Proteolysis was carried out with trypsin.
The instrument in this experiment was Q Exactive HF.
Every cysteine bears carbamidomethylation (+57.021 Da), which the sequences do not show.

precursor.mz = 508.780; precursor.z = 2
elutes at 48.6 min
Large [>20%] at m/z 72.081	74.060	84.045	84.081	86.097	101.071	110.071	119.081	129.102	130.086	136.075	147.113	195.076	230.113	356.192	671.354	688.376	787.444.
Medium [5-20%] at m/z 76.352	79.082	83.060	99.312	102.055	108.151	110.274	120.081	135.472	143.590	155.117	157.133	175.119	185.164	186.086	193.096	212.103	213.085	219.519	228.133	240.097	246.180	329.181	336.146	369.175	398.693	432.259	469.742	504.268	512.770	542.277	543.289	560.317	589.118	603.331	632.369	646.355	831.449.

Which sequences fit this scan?
TQVQQWVK (prob. 99%)

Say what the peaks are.
72.081	immonium V
74.060	a1
84.045	immonium Q-NH3
84.081	immonium K-NH3
101.071	immonium Q
129.102	y1-H2O
130.086	y1-NH3
147.113	y1
212.103	b2-H2O
213.085	b2-NH3
228.133	internal-QV
230.113	b2
246.180	y2
329.181	b3
356.192	internal-QVQ
432.259	y3
543.289	y4-NH3
560.317	y4
671.354	y5-NH3
688.376	y5
787.444	y6

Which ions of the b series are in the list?
b2 and b3.